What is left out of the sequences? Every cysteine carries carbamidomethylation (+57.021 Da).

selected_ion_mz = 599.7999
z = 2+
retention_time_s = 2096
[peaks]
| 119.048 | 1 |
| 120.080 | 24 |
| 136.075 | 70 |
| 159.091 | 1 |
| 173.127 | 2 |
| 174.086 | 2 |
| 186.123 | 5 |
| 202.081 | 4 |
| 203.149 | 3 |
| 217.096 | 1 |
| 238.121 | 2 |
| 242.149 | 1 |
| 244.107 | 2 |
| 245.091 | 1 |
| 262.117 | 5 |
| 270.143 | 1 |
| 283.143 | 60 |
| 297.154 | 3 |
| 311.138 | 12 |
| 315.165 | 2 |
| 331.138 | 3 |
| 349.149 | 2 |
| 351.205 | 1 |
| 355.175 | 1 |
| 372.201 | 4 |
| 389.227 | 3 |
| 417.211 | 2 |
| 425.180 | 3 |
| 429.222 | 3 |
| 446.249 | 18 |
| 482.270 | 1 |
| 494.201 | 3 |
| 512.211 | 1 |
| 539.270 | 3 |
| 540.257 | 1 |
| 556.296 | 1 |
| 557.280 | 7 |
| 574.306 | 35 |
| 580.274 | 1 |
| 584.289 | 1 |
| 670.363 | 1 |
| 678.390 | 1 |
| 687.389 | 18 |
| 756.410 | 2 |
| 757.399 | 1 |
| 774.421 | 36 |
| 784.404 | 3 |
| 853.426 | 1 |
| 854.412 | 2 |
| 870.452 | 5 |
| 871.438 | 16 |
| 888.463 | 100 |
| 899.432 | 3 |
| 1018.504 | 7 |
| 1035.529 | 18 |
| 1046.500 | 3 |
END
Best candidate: YFNSIQGWR[+28.0313]
How sure: 90%
Modified residues: dimethylation on R9; Share of listed intensity explained: 94%; Source protein: DUF3127 domain-containing protein (Fjoh_1594, A5FJI5); Protein positions: 78-86; Measured neutral mass: 1197.585 Da; Order not shown by the fragments: none
Assignments: y1+ 203.149; y2+ 389.227; y3+ 446.249; y4+ 574.306; y5+ 687.389; y6+ 774.421; y7+ 888.463; y8+ 1035.529; b2+ 311.138; b3+ 425.180; b4+ 512.211; y1-NH3+ 186.123; y2-NH3+ 372.201; y3-NH3+ 429.222; y4-H2O+ 556.296; y4-NH3+ 557.280; y5-NH3+ 670.363; y6-H2O+ 756.410; y6-NH3+ 757.399; y7-H2O+ 870.452; y7-NH3+ 871.438; y8-NH3+ 1018.504; b4-H2O+ 494.201; a2+ 283.143; NS-CO internal 174.086; NS internal 202.081; IQ internal 242.149; GW internal 244.107; FN internal 262.117; NSI-H2O internal 297.154; NSI internal 315.165; FNS-H2O internal 331.138; FNS internal 349.149; F immonium 120.080; Y immonium 136.075; W immonium 159.091

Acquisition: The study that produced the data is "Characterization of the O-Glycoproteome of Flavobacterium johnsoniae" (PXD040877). The biological source of the sample is Flavobacterium johnsoniae UW101. Protease: trypsin. The instrument used was Orbitrap Fusion Lumos.